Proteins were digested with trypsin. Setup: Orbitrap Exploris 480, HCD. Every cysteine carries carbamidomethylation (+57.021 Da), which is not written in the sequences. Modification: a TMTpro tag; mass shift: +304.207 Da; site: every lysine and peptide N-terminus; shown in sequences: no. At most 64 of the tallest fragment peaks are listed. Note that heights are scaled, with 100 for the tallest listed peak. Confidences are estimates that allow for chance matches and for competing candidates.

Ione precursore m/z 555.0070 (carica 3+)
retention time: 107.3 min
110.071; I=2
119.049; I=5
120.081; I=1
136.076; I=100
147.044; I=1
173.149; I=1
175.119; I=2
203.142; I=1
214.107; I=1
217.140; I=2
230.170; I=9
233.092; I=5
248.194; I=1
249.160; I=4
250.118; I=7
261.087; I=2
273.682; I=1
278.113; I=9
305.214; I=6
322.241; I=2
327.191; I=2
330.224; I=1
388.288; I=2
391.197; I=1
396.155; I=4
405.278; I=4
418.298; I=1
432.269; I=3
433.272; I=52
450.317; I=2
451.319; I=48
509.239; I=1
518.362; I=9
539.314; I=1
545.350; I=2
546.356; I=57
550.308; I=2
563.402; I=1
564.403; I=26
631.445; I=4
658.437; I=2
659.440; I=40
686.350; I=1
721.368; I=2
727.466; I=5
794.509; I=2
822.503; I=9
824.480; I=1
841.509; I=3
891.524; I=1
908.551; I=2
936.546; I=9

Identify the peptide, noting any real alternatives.
QILYNYLK (0.99)

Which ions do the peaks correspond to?
- 451.319: y_1
- 564.403: y_2
- 727.466: y_3
- 841.509: y_4
- 433.272: b_1
- 546.356: b_2
- 659.440: b_3
- 822.503: b_4
- 936.546: b_5
- 824.480: y_4-NH3
- 405.278: a_1
- 518.362: a_2
- 631.445: a_3
- 794.509: a_4
- 908.551: a_5
- 250.118: int. YN-CO
- 278.113: int. YN
- 391.197: int. LYN
- 136.076: immonium Y
- 305.214: whole tag